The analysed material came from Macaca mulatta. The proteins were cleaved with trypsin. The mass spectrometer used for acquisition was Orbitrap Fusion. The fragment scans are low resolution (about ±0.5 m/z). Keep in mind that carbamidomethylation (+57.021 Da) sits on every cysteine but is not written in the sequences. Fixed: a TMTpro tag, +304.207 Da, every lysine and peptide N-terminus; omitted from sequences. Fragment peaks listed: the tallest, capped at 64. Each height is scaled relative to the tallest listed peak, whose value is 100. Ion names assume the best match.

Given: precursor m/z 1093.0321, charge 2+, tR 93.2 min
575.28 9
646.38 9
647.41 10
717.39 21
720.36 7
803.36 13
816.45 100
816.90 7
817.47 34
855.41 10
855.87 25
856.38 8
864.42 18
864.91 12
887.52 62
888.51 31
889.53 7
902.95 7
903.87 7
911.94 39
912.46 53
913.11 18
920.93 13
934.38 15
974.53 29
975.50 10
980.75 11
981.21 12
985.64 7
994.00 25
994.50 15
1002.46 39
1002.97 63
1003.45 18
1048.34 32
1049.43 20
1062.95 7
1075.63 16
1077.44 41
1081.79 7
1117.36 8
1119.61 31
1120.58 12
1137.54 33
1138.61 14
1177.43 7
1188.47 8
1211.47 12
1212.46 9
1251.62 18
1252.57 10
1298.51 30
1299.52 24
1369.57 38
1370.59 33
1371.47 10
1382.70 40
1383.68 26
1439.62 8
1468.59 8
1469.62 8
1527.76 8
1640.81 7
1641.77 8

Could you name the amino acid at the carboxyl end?
Tyrosine, symbol Y.

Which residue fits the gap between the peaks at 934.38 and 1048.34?
They sit 113.96 apart, and that matches asparagine (N) (residue mass 114.04).

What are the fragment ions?
575.28 (b3) | 646.38 (b4) | 717.39 (b5) | 803.36 (y7) | 816.45 (b6) | 887.52 (b7) | 888.51 (b7 isotope) | 934.38 (y8) | 974.53 (b8) | 975.50 (b8 isotope) | 1048.34 (y9) | 1049.43 (y9 isotope) | 1119.61 (b9-H2O) | 1137.54 (b9) | 1138.61 (b9 isotope) | 1211.47 (y10) | 1212.46 (y10 isotope) | 1251.62 (b10) | 1252.57 (b10 isotope) | 1298.51 (y11) | 1299.52 (y11 isotope) | 1369.57 (y12) | 1370.59 (y12 isotope) | 1382.70 (b11) | 1383.68 (b11 isotope) | 1439.62 (b12) | 1468.59 (y13) | 1469.62 (y13 isotope) | 1640.81 (b14) | 1641.77 (b14 isotope)

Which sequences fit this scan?
* AAQAAVASYNMGSNSLYY [firm, 99%]